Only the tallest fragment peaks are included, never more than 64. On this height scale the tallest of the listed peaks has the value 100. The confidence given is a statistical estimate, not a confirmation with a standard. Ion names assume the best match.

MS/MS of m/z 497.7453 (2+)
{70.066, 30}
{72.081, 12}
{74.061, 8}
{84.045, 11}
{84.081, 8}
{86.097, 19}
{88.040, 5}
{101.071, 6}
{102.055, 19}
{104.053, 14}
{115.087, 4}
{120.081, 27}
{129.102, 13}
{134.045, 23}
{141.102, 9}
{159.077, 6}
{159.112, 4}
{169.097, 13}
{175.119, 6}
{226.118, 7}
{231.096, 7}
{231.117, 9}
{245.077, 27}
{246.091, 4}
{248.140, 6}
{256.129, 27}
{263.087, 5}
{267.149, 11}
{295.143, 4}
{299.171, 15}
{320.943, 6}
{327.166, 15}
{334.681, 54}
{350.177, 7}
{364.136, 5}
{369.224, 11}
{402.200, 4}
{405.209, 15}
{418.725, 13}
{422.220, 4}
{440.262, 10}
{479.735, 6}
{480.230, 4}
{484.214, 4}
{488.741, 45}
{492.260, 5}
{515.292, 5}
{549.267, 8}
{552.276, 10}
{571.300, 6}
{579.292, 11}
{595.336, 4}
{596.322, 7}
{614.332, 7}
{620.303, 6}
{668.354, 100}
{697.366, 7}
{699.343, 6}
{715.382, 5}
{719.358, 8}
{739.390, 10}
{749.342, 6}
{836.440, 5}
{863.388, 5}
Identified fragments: imm T = 74.061, imm E-H2O = 84.045, imm K-NH3 = 84.081, imm L/I = 86.097, imm D = 88.040, a1 = 101.071, imm E = 102.055, imm F = 120.081, y1 = 134.045, y2-H2O = 245.077, a2 = 248.140, y2 = 263.087, y3 = 364.136, b7-H2O^2 = 422.220, precursor-H2O^2 = 488.741, b5-NH3 = 614.332, b6-NH3 = 715.382, y6 = 719.358
Candidates:
- QFNKLTED: 0.65
Precursor neutral mass: 993.476 Da

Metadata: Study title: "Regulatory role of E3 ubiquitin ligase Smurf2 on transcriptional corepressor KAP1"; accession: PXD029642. In terms of species, the sample is from Homo sapiens. Sample conditions: strain: HEK293T; material: cells; genotype: FLAG-KAP1 overexpression. The protease used was trypsin. Instrument: Q Exactive, HCD.